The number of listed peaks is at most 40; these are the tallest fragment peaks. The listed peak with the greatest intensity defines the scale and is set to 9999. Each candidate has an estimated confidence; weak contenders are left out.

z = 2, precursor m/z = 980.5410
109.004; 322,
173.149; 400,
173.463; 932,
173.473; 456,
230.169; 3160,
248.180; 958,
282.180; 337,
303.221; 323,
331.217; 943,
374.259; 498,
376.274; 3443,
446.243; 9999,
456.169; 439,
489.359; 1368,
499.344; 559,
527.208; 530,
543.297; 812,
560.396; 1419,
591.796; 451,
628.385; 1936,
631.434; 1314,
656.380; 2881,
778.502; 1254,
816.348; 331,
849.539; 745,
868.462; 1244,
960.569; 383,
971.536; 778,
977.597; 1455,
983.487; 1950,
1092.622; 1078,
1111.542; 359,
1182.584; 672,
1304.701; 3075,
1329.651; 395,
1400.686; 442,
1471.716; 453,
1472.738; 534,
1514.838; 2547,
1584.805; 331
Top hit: (tmt)-TDPLPDDQAFAAIK(tmt)
Estimated confidence: 99%
Alternatives: -
Molecular formula: C83[13C]8H144N18[15N]2O27
Calculated monoisotopic mass: 1959.0719 Da
Error: -2.3 ppm
Matched intensity: 89%
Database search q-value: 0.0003
Source protein: NADP-dependent oxidoreductase domain-containing protein (CTHT_0067010, G0SGN7)
Location: 24-37
Neutral mass: 1959.067 Da
Residues whose order the peaks leave open: P5-D6
Annotated peaks:
- y1, 376.274
- y2, 489.359
- y3, 560.396
- y4, 631.434
- y5, 778.502
- y6, 849.539
- y7, 977.597
- y8, 1092.622
- y10, 1304.701
- y12, 1514.838
- b1, 331.217
- b2, 446.243
- b3, 543.297
- b4, 656.380
- b6, 868.462
- b7, 983.487
- b8, 1111.542
- b9, 1182.584
- b10, 1329.651
- b11, 1400.686
- b12, 1471.716
- b13, 1584.805
- y7-NH3, 960.569
- a1, 303.221
- a4, 628.385
- precursor-H2O 2+, 971.536
- internal PDDQ, 456.169
- internal PDDQA, 527.208
- cleaved tag, 230.169

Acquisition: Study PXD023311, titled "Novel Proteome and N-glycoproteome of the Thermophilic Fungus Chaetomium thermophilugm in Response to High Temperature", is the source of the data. The sample was sourced from Thermochaetoides thermophila. Experimental condition: strain: CGMCC 3.17990; material: mycelium; medium: CCM medium; time: 3 days growth; temperature: 30, 50 and 55 °C mixed in one TMT set; fraction: 12. Proteolytic enzyme: trypsin. Spectra from Q Exactive Plus, fragmentation method HCD.